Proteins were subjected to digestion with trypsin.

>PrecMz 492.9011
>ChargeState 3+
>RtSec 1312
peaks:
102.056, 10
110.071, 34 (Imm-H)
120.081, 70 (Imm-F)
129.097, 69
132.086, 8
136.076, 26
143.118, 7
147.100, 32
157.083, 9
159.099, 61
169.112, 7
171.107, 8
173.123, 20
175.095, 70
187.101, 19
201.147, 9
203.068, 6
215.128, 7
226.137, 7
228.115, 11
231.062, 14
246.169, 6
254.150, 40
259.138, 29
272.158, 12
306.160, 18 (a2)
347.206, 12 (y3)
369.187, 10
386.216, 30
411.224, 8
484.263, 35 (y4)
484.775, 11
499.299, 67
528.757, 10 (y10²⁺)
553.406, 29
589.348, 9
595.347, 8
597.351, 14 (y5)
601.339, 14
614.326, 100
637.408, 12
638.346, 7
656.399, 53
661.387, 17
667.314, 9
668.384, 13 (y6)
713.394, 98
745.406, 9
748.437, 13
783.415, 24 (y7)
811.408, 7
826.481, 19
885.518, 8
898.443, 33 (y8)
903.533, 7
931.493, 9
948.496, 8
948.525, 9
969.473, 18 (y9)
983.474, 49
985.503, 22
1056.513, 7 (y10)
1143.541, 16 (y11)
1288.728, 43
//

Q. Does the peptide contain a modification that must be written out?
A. No modification to report.

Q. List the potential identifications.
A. FWSSADDALHTAR
Probability: 0.99
Other possibilities: none close

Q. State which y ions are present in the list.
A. y3, y4, y5, y6, y7, y8, y9, y10 and y11.

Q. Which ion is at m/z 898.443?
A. Ion y8 is the peak at m/z 898.443: the last 8 residues (DDALHTAR), charge 1+.